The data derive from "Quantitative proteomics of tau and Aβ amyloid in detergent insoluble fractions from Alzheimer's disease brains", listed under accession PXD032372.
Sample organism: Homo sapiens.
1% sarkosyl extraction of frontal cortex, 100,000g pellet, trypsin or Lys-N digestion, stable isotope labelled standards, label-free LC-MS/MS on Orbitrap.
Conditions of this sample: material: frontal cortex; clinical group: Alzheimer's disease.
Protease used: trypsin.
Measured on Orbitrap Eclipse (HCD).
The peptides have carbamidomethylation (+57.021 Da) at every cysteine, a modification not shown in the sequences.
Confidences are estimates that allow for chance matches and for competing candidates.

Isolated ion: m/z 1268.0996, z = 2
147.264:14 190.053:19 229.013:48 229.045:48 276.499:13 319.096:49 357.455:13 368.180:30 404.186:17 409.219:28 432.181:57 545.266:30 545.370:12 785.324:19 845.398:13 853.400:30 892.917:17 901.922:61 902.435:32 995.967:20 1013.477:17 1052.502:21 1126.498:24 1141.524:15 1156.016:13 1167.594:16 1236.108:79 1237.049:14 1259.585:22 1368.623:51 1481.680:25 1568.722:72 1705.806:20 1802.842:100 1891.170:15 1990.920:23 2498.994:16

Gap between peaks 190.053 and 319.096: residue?
Subtraction gives 129.043, which matches the residue mass of glutamate (E) (129.043).

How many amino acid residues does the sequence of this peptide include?
The peptide is 21 residues long.

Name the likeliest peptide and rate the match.
[Acetyl]-M[Oxidation]ELLSTPHSIEINNITCDSFR
Estimated confidence: 99%

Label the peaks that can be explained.
- y3, 409.22
- y6, 785.32
- y9, 1126.50
- y11, 1368.62
- y12, 1481.68
- y13, 1568.72
- y14, 1705.81
- y14++, 853.40
- y15, 1802.84
- y15++, 901.92
- y17, 1990.92
- y17++, 995.97
- y18++, 1052.50
- b1, 190.05
- b2, 319.10
- b3, 432.18
- b4, 545.27
- b10, 1167.59
- y15-H2O++, 892.92
- b3-CH4SO, 368.18
- a3, 404.19
- p-NH3++, 1259.59

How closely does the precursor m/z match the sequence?
Calculation gives m/z 1268.0963, hence an error of +2.6 ppm.

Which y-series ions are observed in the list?
y3, y6, y9, y11, y12, y13, y14, y15, y17 and y18.

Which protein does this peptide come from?
Phytanoyl-CoA hydroxylase-interacting protein (PHYHIP, Q92561), residues 1 to 21.